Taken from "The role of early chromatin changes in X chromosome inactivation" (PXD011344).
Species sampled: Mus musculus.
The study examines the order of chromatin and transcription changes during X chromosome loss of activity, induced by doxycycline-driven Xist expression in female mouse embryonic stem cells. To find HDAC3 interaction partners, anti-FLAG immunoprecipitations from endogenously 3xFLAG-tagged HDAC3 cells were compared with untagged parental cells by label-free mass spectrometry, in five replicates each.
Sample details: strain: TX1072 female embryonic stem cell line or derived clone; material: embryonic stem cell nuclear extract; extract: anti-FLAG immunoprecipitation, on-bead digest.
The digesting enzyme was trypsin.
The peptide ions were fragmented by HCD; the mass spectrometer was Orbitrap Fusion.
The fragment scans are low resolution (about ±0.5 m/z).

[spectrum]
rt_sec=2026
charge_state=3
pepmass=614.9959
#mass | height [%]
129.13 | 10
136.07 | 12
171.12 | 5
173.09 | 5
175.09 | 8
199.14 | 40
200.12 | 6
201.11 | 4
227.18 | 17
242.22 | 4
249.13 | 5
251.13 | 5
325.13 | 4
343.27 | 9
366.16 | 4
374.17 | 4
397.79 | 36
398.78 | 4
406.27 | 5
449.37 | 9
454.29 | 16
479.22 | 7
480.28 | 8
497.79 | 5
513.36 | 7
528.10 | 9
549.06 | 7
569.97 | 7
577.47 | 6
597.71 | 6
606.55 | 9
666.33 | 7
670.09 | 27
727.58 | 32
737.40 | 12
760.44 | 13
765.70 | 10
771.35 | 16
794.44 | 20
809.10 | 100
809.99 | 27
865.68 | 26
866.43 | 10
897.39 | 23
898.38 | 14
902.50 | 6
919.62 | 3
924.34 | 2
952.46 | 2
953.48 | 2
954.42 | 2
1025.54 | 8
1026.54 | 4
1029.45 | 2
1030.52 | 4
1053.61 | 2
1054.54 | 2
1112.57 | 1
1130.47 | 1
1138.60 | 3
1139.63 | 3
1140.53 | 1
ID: ILYDSLLKHQEEQAR
Certainty: 99%
PTMs: none; Precursor mass error: +1.3 ppm; Cleavages seen: 11 of 14; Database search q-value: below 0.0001; Source protein: Centrosomal protein of 55 kDa (Cep55, Q8BT07); Location: 333-347; Organism: Mus musculus
Interpreted peaks:
  136.07 imm. Y
  175.09 y(1)+
  199.14 a(2)+
  227.18 b(2)+
  374.17 y(3)+
  449.37 y(7)++
  513.36 y(8)++
  569.97 y(9)++
  577.47 y(14)+++
  606.55 b(10)++
  670.09 y(11)++
  727.58 y(12)++
  760.44 y(6)+
  809.10 y(13)++
  865.68 y(14)++
  897.39 y(7)+
  898.38 y(7)+ 13C
  1025.54 y(8)+
  1026.54 y(8)+ 13C
  1138.60 y(9)+
  1139.63 y(9)+ 13C